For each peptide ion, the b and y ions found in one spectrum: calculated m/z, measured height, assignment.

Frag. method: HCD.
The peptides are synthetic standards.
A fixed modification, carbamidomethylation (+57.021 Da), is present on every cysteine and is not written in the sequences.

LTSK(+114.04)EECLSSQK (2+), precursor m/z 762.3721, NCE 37
147.113|0.24 (y1+);215.139|0.22 (b2+);275.171|0.17 (y2+);
362.203|0.34 (y3+);449.235|0.58 (y4+);544.309|0.06 (b4+);
562.320|0.16 (y5+);611.790|0.12 (y9++);722.350|0.40 (y6+);
851.393|0.56 (y7+);962.425|0.29 (b7+);980.435|1.00 (y8+);
1222.573|0.11 (y9+);1309.605|0.18 (y10+)

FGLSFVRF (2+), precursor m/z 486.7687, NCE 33
166.086|0.06 (y1+);205.097|0.27 (b2+);318.181|0.04 (b3+);
322.187|0.04 (y2+);404.229|0.04 (b7++);405.213|0.02 (b4+);
421.256|0.13 (y3+);568.324|0.27 (y4+);655.356|1.00 (y5+);
768.440|0.32 (y6+);807.451|0.04 (b7+);825.462|0.67 (y7+)

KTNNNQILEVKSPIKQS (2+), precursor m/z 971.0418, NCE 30
234.108|0.21 (y2+);362.203|1.00 (y3+);458.236|0.13 (b4+);
572.340|0.82 (y5+);659.372|0.68 (y6+);700.337|0.26 (b6+);
733.902|0.24 (b13++);787.467|0.55 (y7+);790.444|0.18 (b14++);
813.421|0.50 (b7+);854.491|0.92 (b15++);856.471|0.16 (y15++);
886.536|0.55 (y8+);906.994|0.16 (y16++);918.521|0.74 (b16++);
926.505|0.39 (b8+);1015.578|0.26 (y9+);1055.548|0.55 (b9+);
1128.662|0.58 (y10+);1154.616|0.39 (b10+);1241.746|0.24 (y11+);
1282.711|0.16 (b11+);1369.805|0.24 (y12+)

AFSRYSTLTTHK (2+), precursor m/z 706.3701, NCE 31
147.113|0.43 (y1+);219.113|0.08 (b2+);284.172|0.73 (y2+);
385.219|0.28 (y3+);462.246|0.10 (b4+);486.267|0.14 (y4+);
597.317|0.13 (y10++);599.351|0.06 (y5+);633.317|0.33 (b11++);
700.399|0.08 (y6+);787.431|0.09 (y7+);926.473|0.24 (b8+);
950.494|0.14 (y8+);1027.521|0.40 (b9+);1128.568|1.00 (b10+);
1193.627|0.07 (y10+);1265.627|0.21 (b11+)

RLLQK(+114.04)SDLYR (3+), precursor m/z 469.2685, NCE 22
175.119|0.06 (y1+);256.171|0.05 (b4++);270.192|0.09 (b2+);
327.166|0.02 (y5++);338.182|0.20 (y2+);377.240|0.42 (b5++);
383.277|0.34 (b3+);420.756|0.18 (b6++);448.235|0.31 (y6++);
451.266|0.31 (y3+);478.270|0.22 (b7++);511.335|0.57 (b4+);
512.265|0.08 (y7++);534.812|0.07 (b8++);566.293|0.62 (y4+);
568.807|0.04 (y8++);616.343|0.03 (b9++);653.325|1.00 (y5+);
753.473|0.02 (b5+);895.463|0.17 (y6+)

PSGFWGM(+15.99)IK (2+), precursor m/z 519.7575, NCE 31
147.113|0.15 (y1+);185.092|0.33 (b2+);242.114|0.13 (b3+);
260.197|0.06 (y2+);389.182|0.09 (b4+);399.204|0.01 (y6++);
464.254|0.26 (y4+);575.261|0.03 (b5+);632.283|0.03 (b6+);
650.333|0.37 (y5+);779.318|0.04 (b7+);797.401|0.11 (y6+);
854.423|0.55 (y7+);892.402|0.03 (b8+);941.455|1.00 (y8+)